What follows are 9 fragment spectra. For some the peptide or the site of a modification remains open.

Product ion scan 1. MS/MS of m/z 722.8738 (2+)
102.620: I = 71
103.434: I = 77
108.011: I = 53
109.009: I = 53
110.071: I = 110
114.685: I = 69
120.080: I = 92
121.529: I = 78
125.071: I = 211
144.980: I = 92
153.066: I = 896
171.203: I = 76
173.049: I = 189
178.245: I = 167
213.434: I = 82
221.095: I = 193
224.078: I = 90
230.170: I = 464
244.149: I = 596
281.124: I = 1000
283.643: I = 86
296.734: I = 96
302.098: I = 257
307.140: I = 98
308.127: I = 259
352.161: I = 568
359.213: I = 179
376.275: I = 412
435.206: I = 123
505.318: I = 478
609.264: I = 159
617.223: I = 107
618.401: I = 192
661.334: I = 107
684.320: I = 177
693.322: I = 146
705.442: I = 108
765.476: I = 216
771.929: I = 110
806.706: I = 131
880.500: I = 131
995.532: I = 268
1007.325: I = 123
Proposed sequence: no reliable match

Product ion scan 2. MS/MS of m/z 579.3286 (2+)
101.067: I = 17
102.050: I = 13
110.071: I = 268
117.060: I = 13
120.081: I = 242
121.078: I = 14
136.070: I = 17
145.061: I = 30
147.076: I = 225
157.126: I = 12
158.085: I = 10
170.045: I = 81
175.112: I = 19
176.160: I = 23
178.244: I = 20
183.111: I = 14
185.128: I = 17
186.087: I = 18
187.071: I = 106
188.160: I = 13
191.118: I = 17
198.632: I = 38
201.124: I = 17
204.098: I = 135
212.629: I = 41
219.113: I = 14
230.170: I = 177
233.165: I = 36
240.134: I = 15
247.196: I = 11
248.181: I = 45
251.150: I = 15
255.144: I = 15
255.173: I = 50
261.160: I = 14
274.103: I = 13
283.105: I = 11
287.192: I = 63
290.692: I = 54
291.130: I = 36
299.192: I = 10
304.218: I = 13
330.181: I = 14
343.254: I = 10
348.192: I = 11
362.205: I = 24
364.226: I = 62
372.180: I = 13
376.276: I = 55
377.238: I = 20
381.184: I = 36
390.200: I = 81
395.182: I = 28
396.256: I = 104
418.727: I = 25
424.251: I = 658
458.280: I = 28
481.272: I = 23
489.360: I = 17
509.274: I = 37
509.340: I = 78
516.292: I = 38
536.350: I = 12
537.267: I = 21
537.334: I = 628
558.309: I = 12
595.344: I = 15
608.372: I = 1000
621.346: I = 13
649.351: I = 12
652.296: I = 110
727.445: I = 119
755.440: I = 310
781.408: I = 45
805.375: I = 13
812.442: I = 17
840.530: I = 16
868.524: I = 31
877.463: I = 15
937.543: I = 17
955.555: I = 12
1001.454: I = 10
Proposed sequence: no reliable match

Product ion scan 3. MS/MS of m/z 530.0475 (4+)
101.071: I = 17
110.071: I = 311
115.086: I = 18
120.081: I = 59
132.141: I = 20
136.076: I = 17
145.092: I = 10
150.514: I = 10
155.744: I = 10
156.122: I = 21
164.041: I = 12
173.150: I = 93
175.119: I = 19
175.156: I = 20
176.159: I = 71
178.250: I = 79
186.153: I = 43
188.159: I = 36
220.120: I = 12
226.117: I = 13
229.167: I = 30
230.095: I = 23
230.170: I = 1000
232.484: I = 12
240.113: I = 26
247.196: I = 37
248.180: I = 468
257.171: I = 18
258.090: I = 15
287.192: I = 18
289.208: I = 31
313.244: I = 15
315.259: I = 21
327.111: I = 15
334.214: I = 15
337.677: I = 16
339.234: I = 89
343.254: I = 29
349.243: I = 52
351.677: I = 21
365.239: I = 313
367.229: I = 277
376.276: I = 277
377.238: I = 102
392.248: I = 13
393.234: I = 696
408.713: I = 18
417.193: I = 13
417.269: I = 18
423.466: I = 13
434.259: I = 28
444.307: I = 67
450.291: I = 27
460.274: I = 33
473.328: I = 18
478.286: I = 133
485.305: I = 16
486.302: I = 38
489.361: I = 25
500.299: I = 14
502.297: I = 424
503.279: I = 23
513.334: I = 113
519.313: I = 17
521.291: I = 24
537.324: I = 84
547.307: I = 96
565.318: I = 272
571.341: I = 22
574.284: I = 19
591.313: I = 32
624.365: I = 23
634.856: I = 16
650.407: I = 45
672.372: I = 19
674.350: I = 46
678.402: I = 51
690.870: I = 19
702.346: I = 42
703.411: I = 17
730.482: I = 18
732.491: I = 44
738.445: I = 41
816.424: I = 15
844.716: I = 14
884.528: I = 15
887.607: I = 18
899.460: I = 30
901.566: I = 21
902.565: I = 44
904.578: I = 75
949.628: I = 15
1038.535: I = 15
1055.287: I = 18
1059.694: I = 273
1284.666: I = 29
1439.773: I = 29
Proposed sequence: no reliable match

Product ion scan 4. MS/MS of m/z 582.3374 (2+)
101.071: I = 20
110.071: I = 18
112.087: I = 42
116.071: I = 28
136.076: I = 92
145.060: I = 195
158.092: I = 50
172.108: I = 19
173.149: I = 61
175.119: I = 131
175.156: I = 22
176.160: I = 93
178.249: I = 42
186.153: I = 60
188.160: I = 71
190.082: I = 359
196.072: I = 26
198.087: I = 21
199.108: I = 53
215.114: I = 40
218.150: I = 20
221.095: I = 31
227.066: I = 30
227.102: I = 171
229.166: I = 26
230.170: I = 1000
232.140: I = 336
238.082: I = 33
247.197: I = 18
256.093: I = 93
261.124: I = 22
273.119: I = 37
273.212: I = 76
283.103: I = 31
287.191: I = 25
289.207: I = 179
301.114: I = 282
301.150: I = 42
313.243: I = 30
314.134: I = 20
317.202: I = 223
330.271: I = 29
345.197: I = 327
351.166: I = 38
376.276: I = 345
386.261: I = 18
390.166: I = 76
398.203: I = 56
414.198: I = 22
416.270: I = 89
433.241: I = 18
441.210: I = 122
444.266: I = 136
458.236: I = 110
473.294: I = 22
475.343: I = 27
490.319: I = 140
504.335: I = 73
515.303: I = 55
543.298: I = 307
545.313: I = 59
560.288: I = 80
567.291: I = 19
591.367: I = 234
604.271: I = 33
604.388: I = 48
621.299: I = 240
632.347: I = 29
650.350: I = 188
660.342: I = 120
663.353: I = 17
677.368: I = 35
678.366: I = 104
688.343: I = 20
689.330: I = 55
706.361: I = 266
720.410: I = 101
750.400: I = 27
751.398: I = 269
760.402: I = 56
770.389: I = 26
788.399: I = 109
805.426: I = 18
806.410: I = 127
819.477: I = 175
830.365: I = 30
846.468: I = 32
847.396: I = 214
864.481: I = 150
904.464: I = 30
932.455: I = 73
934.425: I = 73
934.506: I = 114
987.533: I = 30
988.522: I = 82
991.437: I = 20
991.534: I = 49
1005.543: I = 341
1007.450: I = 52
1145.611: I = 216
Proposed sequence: no peptide assigned

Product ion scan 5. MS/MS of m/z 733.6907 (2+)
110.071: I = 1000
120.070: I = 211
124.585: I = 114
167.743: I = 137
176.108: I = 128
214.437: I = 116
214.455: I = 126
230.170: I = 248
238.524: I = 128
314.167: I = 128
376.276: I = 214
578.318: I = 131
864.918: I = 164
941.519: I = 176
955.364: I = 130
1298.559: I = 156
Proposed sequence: unknown

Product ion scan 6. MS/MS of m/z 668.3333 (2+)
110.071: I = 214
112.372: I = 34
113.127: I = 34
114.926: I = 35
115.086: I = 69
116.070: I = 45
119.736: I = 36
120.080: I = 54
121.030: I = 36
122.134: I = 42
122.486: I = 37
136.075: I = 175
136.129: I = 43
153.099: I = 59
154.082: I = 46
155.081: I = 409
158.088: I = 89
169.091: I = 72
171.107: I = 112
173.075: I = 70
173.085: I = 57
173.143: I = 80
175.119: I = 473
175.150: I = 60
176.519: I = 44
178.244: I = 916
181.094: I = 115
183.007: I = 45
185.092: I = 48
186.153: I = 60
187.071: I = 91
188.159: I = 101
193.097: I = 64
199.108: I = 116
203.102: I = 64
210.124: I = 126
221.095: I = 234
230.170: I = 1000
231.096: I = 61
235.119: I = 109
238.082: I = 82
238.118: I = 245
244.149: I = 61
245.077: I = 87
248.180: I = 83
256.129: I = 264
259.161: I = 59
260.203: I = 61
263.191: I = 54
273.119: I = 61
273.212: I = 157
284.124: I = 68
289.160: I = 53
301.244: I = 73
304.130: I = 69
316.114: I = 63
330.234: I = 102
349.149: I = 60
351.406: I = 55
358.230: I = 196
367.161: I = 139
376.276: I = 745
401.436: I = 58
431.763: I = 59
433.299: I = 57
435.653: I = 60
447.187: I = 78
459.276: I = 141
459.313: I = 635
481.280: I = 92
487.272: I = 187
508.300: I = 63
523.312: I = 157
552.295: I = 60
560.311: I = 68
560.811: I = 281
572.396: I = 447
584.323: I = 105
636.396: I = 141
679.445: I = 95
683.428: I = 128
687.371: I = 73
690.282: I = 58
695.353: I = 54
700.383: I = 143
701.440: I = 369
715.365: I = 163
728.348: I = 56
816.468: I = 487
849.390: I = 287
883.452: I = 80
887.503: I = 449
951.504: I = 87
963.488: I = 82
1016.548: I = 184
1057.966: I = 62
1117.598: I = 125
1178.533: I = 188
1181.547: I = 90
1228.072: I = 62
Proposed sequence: [TMT6plex]-QEPMPAYDR (favoured)
Ion assignments:
imm. Y 136.075
y1 175.119
tag ion 230.170
y2-NH3 273.119
a1 330.234
b1 358.230
a2 459.276
b2 487.272
b3 584.323
a4 687.371
b4 715.365
y7 849.390
b6 883.452

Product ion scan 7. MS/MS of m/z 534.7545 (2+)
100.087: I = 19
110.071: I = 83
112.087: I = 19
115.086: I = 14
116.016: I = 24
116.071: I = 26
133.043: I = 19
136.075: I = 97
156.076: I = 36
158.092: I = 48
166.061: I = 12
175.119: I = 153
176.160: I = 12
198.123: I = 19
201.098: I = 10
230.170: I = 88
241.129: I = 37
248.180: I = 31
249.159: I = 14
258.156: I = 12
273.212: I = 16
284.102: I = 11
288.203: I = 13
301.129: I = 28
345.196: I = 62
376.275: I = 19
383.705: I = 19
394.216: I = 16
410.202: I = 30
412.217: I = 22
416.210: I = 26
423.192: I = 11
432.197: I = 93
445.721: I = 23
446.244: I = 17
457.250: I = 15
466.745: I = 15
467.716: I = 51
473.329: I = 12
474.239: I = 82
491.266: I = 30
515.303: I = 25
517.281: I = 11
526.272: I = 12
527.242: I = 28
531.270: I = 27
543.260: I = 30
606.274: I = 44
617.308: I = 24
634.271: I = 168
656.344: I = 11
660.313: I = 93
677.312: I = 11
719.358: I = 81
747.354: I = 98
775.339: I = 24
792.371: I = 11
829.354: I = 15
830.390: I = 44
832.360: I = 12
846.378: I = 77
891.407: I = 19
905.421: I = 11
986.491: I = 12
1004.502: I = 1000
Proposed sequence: no confident match

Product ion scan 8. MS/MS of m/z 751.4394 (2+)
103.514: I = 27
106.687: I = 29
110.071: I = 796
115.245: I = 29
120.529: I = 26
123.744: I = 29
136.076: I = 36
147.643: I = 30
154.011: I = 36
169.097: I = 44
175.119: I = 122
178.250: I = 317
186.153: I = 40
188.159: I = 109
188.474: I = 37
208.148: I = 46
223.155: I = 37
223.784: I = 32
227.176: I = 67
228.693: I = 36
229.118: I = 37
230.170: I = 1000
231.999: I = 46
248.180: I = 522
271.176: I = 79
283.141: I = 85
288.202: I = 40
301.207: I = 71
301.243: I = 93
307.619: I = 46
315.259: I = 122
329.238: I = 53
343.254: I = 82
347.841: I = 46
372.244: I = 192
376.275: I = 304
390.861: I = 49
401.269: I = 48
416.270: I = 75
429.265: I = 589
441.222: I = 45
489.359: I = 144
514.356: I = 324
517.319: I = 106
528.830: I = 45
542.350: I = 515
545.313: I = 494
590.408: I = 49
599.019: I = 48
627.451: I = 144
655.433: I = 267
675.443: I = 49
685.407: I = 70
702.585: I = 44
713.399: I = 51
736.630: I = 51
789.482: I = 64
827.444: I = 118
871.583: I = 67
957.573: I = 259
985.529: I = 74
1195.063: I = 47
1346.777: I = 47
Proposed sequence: [TMT6plex]-LSDPANWLK[TMT6plex] (favoured)
Ion assignments:
tag ion 230.170
internal PAN 283.141
a1 315.259
b1 343.254
y1 376.275
y2 489.359
a3 517.319
b3 545.313
y3 675.443
a5 685.407
b5 713.399
y4 789.482
b6 827.444
y6 957.573

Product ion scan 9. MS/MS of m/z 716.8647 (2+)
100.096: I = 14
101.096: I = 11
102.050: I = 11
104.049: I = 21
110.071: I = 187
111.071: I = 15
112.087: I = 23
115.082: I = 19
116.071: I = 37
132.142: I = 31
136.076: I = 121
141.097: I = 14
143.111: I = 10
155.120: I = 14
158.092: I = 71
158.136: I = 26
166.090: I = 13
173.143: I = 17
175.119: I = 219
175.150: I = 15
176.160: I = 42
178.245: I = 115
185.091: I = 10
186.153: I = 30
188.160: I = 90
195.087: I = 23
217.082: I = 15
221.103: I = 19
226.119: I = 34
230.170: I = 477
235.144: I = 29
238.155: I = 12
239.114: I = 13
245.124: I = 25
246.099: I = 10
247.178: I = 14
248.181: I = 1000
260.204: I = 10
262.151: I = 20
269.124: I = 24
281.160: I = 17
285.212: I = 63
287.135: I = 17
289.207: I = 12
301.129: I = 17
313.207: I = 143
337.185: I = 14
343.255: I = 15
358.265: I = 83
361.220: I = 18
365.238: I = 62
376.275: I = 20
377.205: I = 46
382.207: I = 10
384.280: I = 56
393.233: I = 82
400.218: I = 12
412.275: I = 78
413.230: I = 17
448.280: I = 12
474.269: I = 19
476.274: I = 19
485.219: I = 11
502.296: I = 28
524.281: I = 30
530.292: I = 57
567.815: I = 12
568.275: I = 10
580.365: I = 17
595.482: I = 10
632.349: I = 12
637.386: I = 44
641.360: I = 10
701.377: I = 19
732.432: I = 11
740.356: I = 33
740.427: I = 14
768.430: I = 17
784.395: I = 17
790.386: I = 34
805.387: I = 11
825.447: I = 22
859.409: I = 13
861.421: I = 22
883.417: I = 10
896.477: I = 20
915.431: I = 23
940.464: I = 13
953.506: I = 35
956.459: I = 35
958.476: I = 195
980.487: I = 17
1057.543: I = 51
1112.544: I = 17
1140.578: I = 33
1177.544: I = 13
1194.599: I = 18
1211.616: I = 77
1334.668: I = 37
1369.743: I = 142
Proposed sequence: not identified

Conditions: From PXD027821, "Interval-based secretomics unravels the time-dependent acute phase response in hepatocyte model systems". The sample derives from Homo sapiens. Digestion was done with trypsin. Measurements were performed with Q Exactive as the instrument.